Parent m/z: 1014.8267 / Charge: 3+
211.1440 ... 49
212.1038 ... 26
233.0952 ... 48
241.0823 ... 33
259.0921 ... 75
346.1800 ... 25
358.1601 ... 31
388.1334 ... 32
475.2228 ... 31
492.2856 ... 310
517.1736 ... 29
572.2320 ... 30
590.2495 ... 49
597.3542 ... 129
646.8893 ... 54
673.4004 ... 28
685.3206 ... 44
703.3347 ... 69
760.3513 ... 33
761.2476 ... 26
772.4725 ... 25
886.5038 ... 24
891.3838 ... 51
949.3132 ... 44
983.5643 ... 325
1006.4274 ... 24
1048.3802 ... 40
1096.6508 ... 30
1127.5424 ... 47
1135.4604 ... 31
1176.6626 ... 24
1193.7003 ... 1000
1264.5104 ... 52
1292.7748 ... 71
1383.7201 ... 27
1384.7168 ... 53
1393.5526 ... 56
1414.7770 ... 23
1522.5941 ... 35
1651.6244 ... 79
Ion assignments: 673.4004 -> y_6 | 772.4725 -> y_7 +V | 886.5038 -> y_8 +N | 983.5643 -> y_9 +P | 492.2856 -> y_9²⁺ | 1096.6508 -> y_10 +L | 1193.7003 -> y_11 +P | 597.3542 -> y_11²⁺ | 1292.7748 -> y_12 +V | 646.8893 -> y_12²⁺ | 233.0952 -> b_2 +TM | 346.1800 -> b_3 +L | 475.2228 -> b_4 +E | 590.2495 -> b_5 +D | 703.3347 -> b_6 +L | 760.3513 -> b_7 +G | 1006.4274 -> b_9 +MD | 1135.4604 -> b_10 +E | 1264.5104 -> b_11 +E | 1393.5526 -> b_12 +E | 1522.5941 -> b_13 +E | 1651.6244 -> b_14 +E | 685.3206 -> b_6-H2O | 211.1440 -> PL internal | 212.1038 -> PN internal | 241.0823 -> EE-H2O internal | 259.0921 -> EE internal | 358.1601 -> LED internal | 388.1334 -> EEE internal
Proposed sequence: TMLEDLGMDEEEEEVVPLPNVNSAILR
Estimated probability: 0.99
Calculated monoisotopic mass: 3041.4573 Da
Precursor error: +0.3 ppm
Intensity explained: 88%
Bond coverage: 19 of 26
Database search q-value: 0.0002
Protein match: S-phase kinase-associated protein 1 (PSYICH_LOCUS627, A0A9P0CGC4)
Measured neutral mass: 3041.458 Da

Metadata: The sample originates from Psylliodes chrysocephalus. Recorded for this sample: material: whole body, adult females (pool of 4). Proteins were digested with trypsin. Mass spectrometer: Q Exactive. Fragmentation method: HCD.